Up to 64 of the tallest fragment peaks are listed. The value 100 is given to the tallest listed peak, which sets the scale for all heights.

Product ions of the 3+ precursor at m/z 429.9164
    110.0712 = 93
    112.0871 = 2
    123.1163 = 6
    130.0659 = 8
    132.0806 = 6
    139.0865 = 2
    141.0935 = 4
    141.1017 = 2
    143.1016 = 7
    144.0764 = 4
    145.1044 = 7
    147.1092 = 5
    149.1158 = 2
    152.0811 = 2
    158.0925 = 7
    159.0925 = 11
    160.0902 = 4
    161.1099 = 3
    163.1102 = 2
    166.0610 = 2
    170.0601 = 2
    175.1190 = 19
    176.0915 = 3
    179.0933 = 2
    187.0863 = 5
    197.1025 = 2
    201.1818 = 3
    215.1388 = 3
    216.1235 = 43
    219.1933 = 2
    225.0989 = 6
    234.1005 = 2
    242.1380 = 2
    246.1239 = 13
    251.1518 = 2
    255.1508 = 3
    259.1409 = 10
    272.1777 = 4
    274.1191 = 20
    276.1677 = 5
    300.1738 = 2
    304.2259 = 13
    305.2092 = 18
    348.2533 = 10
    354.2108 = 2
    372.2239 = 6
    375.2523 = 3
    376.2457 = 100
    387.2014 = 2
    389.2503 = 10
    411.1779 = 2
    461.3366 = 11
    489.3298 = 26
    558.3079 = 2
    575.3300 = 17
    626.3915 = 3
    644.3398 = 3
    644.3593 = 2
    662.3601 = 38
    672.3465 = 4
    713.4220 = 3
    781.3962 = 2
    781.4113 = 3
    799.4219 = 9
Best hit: [+304.2054]-AIHSWLTR [99%]
Modifications: an iTRAQ 8-plex tag on the N-terminus
Chemical formula: C52[13C]7H94N17[15N]O14
Theoretical neutral mass: 1286.7402 Da
Precursor error: -10.0 ppm
Cleavages seen: 7 of 7
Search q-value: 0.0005
Precursor neutral mass: 1286.727 Da
Residues whose order the peaks leave open: none
Marked peaks:
175.1190 → y1
276.1677 → y2
389.2503 → y3
575.3300 → y4
662.3601 → y5
799.4219 → y6
376.2457 → b1
489.3298 → b2
626.3915 → b3
713.4220 → b4
158.0925 → y1-NH3
259.1409 → y2-NH3
372.2239 → y3-NH3
558.3079 → y4-NH3
644.3593 → y5-H2O
781.4113 → y6-H2O
348.2533 → a1
461.3366 → a2
197.1025 → int. HS-CO
215.1388 → int. LT
225.0989 → int. HS
246.1239 → int. SW-CO
251.1518 → int. IH
274.1191 → int. SW
387.2014 → int. SWL
411.1779 → int. HSW
110.0712 → imm(H)
112.0871 → imm(R-NH3)
159.0925 → imm(W)

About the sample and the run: The sample was obtained from Mus musculus. Experimental condition: material: cultured fibroblast cells; time: 24 h treatment; medium: DMEM with 10% fetal bovine serum; mixed in run: normal NIH-3T3 and Ras-transformed NIH-3T3 cells treated with vehicle (DMSO), geldanamycin, PU-H71 or pochoxime A. The digestion used trypsin. MS/MS acquired on TripleTOF 5600.